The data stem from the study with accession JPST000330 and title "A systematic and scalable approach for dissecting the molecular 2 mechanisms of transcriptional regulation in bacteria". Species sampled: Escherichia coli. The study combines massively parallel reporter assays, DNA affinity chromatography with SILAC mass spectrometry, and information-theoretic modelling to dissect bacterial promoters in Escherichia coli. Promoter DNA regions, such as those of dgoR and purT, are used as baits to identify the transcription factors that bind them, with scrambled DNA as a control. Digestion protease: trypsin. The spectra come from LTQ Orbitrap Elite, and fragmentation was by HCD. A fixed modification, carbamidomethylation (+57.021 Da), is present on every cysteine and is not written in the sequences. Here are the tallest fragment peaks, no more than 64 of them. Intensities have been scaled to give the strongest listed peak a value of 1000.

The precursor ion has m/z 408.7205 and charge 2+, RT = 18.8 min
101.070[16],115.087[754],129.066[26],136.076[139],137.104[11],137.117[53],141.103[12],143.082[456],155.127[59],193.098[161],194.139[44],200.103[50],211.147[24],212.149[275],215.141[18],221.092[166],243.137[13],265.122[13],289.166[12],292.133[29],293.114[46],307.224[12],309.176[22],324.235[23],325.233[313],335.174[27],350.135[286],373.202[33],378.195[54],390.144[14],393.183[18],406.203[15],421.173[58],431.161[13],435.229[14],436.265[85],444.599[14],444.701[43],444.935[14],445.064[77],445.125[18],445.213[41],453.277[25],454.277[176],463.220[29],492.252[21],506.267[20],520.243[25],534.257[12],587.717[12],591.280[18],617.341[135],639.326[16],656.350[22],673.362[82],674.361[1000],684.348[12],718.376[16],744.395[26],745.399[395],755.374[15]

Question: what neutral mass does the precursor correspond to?
815.426 Da, the result of (m/z minus 1.00728) times 2.

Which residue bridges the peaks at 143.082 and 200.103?
Delta = 57.021; match: glycine (G) (residue mass 57.021).

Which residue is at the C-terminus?
Lysine [K].

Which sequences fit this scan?
AAGYELGK(+8)
Confidence: 0.99
Lower-ranked matches: none close

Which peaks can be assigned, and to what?
155.127 [y1] | 212.149 [y2] | 325.233 [y3] | 454.277 [y4] | 617.341 [y5] | 309.176 [y5 2+] | 674.361 [y6] | 745.399 [y7] | 373.202 [y7 2+] | 143.082 [b2] | 200.103 [b3] | 137.117 [y1-H2O] | 194.139 [y2-H2O] | 307.224 [y3-H2O] | 436.265 [y4-H2O] | 656.350 [y6-H2O] | 115.087 [a2] | 101.070 [int AG-CO] | 129.066 [int AG] | 193.098 [int GY-CO] | 215.141 [int EL-CO] | 221.092 [int GY] | 243.137 [int EL] | 265.122 [int YE-CO] | 292.133 [int AGY] | 293.114 [int YE] | 350.135 [int GYE] | 406.203 [int YEL] | 421.173 [int AGYE] | 463.220 [int GYEL] | 136.076 [imm Y]

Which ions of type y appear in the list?
y1, y2, y3, y4, y5, y6 and y7.

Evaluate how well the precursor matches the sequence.
Theoretical m/z = 408.7207, thus error = -0.5 ppm.